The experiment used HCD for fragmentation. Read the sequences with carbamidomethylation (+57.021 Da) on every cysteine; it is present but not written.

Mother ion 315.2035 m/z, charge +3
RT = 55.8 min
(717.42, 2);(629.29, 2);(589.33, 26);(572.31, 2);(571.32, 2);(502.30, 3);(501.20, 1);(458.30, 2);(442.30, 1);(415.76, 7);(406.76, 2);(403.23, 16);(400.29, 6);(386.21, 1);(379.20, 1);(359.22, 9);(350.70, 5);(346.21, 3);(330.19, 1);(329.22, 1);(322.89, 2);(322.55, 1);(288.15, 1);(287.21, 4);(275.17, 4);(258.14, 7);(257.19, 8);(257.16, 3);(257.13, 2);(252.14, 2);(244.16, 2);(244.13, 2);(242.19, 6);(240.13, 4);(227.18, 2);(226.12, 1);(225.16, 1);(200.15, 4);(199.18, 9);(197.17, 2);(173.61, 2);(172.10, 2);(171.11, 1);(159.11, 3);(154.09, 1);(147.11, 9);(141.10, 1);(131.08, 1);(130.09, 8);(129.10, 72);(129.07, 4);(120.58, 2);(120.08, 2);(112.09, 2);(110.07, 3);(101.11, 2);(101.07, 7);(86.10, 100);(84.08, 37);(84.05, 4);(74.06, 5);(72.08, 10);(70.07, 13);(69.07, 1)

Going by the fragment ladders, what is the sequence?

Precursor m/z = 315.2035, charge = 3+, neutral mass = 942.589 Da.

y series, read from the C-terminus, starting from water plus a proton (19.018):
y1 147.11: +128.09 = K
y2 275.17: +128.06 = Q
y3 346.21: +71.04 = A
y4 403.23: +57.02 = G
y5 502.30: +99.07 = V
y6 589.33: +87.03 = S
y7 717.42: +128.09 = K
From the last y ion to the whole peptide (MH+): 226.18 = perhaps L/I + L/I

In the b series, reading runs from the N-terminus and begins at a proton (1.007):
b2 227.18: +226.17 = perhaps L/I + L/I
b4 442.30: +215.12 = a gap, perhaps K + S

Putting the steps together: <gap 226.17>KSVGAQK. This is not a full sequence.

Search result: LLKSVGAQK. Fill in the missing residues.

226.17 = LL (calculated 226.168)
The peptide's calculated mass is 942.586 Da.

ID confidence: 0.99
What each peak is:
* 147.11 = y1+
* 74.06 = y1++
* 275.17 = y2+
* 346.21 = y3+
* 173.61 = y3++
* 403.23 = y4+
* 502.30 = y5+
* 589.33 = y6+
* 717.42 = y7+
* 359.22 = y7++
* 415.76 = y8++
* 227.18 = b2+
* 442.30 = b4+
* 129.10 = y1-H2O+
* 130.09 = y1-NH3+
* 257.16 = y2-H2O+
* 258.14 = y2-NH3+
* 386.21 = y4-NH3+
* 571.32 = y6-H2O+
* 572.31 = y6-NH3+
* 350.70 = y7-NH3++
* 406.76 = y8-H2O++
* 199.18 = a2+
* 129.07 = internal-GA
* 226.12 = internal-SVG-H2O
* 242.19 = internal-LK
* 244.13 = internal-SVG
* 257.13 = internal-GAQ
* 329.22 = internal-LKS
* 72.08 = imm. V
* 84.05 = imm. Q-NH3
* 84.08 = imm. K-NH3
* 86.10 = imm. L/I
* 101.07 = imm. Q
* 101.11 = imm. K